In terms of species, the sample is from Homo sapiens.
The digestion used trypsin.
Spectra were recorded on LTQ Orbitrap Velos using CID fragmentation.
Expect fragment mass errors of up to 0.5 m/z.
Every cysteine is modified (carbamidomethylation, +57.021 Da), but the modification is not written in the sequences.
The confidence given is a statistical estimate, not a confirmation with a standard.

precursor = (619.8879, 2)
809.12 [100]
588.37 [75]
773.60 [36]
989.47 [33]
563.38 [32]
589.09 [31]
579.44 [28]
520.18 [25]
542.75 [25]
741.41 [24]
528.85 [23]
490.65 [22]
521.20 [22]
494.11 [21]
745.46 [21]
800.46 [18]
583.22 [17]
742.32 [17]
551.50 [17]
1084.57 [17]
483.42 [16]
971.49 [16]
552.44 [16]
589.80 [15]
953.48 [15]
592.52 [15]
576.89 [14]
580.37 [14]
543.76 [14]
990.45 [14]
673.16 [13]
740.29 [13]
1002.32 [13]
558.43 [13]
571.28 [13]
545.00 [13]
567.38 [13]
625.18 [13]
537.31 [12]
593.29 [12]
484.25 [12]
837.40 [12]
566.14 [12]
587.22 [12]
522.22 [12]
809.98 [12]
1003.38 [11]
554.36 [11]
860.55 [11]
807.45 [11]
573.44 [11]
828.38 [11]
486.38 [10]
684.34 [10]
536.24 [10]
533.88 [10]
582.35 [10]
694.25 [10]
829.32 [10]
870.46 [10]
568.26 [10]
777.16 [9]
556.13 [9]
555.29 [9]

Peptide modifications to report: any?
The answer is yes: a heavy SILAC label on K2, a heavy SILAC label on R5 and a heavy SILAC label on K10.

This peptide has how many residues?
It contains 10 residues.

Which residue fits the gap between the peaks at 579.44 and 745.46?
The difference is 166.02, which corresponds to arginine (R) with a heavy SILAC label, residue mass 166.11.

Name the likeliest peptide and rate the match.
IK(+8)EDR(+10)PITIK(+8)
Conf.: almost certain, 99%
Alternative assignments: none close

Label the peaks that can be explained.
b4+ 494.11, y9++ 563.38, y5+ 579.44, y5+ M+1 580.37, y6+ 745.46, y7+ 860.55, b7+ 870.46, b8-H2O+ 953.48, b8+ 971.49, y8+ 989.47, y8+ M+1 990.45, b9+ 1084.57

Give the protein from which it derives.
Vacuolar protein sorting-associated protein 28 homolog (VPS28, Q9UK41), residues 110 to 119.